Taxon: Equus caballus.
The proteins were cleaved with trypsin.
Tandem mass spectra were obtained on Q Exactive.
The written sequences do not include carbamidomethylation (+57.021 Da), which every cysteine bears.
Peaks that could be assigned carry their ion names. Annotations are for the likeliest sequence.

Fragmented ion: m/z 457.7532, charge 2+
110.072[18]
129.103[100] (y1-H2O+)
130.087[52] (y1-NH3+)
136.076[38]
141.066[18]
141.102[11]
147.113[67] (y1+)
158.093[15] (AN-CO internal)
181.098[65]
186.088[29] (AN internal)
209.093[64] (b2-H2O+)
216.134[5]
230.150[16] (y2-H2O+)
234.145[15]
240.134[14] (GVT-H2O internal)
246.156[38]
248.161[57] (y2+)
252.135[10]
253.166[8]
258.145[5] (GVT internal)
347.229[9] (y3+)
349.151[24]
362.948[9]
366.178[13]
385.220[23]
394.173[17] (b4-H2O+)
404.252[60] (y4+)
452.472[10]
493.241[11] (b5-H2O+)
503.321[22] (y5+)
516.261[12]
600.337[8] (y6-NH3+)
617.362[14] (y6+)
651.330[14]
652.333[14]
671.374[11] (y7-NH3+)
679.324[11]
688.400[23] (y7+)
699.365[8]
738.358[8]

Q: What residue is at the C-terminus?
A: Lysine, symbol K.

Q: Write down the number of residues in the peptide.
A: Its length is 9 residues.

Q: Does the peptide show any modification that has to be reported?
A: No reportable modification.

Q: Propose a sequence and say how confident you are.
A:
1. EPANVGVTK, 0.99

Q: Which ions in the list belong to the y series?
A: y1, y2, y3, y4, y5, y6 and y7.

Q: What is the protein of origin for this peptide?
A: Tubulin polymerization-promoting protein family member 3 (TPPP3, A0A9L0T629), residues 161 to 169.